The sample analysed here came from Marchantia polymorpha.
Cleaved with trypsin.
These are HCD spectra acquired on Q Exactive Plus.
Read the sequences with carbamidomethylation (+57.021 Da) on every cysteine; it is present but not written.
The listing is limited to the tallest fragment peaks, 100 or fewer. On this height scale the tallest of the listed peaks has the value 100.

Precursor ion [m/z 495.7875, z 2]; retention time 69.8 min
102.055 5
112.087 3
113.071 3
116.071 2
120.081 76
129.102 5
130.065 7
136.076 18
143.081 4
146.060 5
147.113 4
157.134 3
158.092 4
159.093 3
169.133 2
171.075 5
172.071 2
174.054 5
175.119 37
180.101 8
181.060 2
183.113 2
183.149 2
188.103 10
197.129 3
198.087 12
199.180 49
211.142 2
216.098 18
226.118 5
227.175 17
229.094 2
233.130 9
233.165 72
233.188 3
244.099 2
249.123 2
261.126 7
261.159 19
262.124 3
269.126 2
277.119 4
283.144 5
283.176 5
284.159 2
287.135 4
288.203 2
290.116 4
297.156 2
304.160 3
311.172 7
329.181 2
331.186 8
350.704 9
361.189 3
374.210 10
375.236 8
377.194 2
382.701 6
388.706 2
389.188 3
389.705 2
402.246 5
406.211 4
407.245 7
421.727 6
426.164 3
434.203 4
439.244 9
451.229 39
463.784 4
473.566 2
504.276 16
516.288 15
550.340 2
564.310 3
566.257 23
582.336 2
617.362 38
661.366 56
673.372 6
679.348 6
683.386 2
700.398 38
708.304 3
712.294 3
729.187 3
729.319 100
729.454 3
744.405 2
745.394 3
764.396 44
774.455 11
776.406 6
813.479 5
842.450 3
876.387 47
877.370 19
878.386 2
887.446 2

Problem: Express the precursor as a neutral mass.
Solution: The expression (m/z − 1.00728) × 2 evaluates to 989.560 Da.

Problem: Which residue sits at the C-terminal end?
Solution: Arginine, written R.

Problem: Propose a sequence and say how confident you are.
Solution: IIM[Oxidation]LELSR, confident, 99%

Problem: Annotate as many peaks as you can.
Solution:
- y1, 175.119
- y3, 375.236
- y4, 504.276
- y5, 617.362
- y6, 764.396
- y6++, 382.701
- y7++, 439.244
- b2, 227.175
- b3, 374.210
- y1-NH3, 158.092
- y6-CH4SO, 700.398
- y6-CH4SO++, 350.704
- y7-CH4SO, 813.479
- y7-CH4SO++, 407.245
- a2, 199.180
- precursor-CH4SO++, 463.784
- Imm-E, 102.055
- Imm-R-NH3, 112.087
Probably mixed in: NTLPIFER, 2+, precursor 495.27. Ions: b2 216.098, y2 304.160, b3 329.181, y3 451.229, y4 564.310, y5 661.366, y6 774.455